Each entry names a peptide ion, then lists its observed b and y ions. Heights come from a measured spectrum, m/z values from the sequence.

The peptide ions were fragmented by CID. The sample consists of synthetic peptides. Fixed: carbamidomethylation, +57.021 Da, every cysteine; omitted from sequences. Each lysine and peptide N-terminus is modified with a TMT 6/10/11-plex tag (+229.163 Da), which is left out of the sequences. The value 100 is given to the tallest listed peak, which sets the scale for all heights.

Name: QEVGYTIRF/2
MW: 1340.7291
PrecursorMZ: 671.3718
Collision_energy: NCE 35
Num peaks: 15
322.1874 6 y2
358.2288 33 b1
435.2714 7 y3
487.2714 85 b2
536.3191 8 y4
586.3398 43 b3
588.8323 100 b8^2
643.3613 38 b4
699.3824 7 y5
756.4039 42 y6
806.4246 50 b5
855.4723 78 y7
907.4723 55 b6
984.5149 48 y8
1020.5563 24 b7

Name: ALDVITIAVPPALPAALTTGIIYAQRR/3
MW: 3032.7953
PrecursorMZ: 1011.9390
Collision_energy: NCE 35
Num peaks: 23
414.2914 2 b2
529.3184 20 b3
530.3157 3 y4
628.3867 11 b4
741.4708 13 b5
765.9412 4 y14^2
822.4832 1 y15^2
842.5185 9 b6
955.6025 100 b7
976.5687 2 y8
1004.5887 5 y19^2
1026.6396 20 b8
1040.1073 43 y20^2
1096.6493 17 y21^2
1125.7081 23 b9
1147.1732 18 y22^2
1203.7152 28 y23^2
1253.2494 46 y24^2
1310.7629 12 y25^2
1367.3049 8 y26^2
1430.3491 3 b26^2
1530.8751 2 y14
1909.1018 2 y18

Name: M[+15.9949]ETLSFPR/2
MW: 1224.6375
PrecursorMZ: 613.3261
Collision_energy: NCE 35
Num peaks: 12
175.1190 3 y1
272.1717 22 y2
377.2056 16 b1
419.2401 16 y3
506.2482 63 b2
607.2959 8 b3
619.3562 10 y5
720.4039 100 y6
807.4120 21 b5
849.4465 34 y7
954.4804 44 b6
1051.5332 11 b7

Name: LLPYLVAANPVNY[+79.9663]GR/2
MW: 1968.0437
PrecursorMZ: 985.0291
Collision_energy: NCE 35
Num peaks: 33
343.2543 33 b1
456.3383 75 b2
475.1701 19 y3
485.7108 7 y8^2
521.2293 2 y9^2
553.3911 6 b3
570.7635 9 y10^2
589.2130 10 y4
627.3055 6 y11^2
688.2814 13 y5
708.8372 13 y12^2
716.4544 33 b4
757.3636 33 y13^2
785.3342 63 y6
813.9056 34 y14^2
829.5385 56 b5
899.3771 62 y7
928.6069 100 b6
970.4142 61 y8
999.6440 29 b7
1041.4513 48 y9
1070.6812 24 b8
1140.5198 28 y10
1184.7241 31 b9
1253.6038 24 y11
1281.7769 8 b10
1380.8452 10 b11
1416.6671 12 y12
1494.8882 20 b12
1513.7198 73 y13
1626.8040 19 y14
1737.9178 3 b13
1794.9393 11 b14

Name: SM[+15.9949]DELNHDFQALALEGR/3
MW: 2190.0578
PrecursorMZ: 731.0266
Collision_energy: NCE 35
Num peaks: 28
232.1404 20 y2
317.2022 5 b1
361.1830 10 y3
474.2671 20 y4
536.7502 30 b7^2
545.3042 50 y5
579.2646 35 b3
594.2637 100 b8^2
628.8228 50 y11^2
658.3882 55 y6
667.7979 45 b9^2
685.8442 20 y12^2
708.3072 25 b4
742.3862 5 y13^2
767.3457 35 b11^2
806.9075 45 y14^2
821.3912 15 b5
823.8878 40 b12^2
857.4839 50 y8
859.4063 45 b13^2
915.9483 15 b14^2
935.4341 40 b6
937.9387 5 y16^2
980.4696 35 b15^2
1004.5524 75 y9
1008.9803 5 b16^2
1119.5793 50 y10
1256.6382 5 y11

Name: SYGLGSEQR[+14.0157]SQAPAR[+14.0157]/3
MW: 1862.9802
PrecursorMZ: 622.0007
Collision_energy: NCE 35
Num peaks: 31
189.1346 11 y1
260.1717 3 y2
317.2022 6 b1
357.2245 10 y3
407.2381 7 y7^2
428.2616 15 y4
471.2674 100 y8^2
480.2656 9 b2
535.7887 4 y9^2
537.2870 16 b3
556.3202 22 y5
579.3047 12 y10^2
607.8154 45 y11^2
611.3249 35 b9^2
643.3522 32 y6
650.3711 18 b4
654.8409 8 b10^2
664.3575 4 y12^2
692.8682 17 y13^2
707.3926 22 b5
718.8702 30 b11^2
754.3887 51 b12^2
774.3999 16 y14^2
794.4246 18 b6
802.9152 9 b13^2
813.4689 3 y7
838.4337 86 b14^2
923.4672 57 b7
941.5275 2 y8
1051.5258 10 b8
1070.5702 2 y9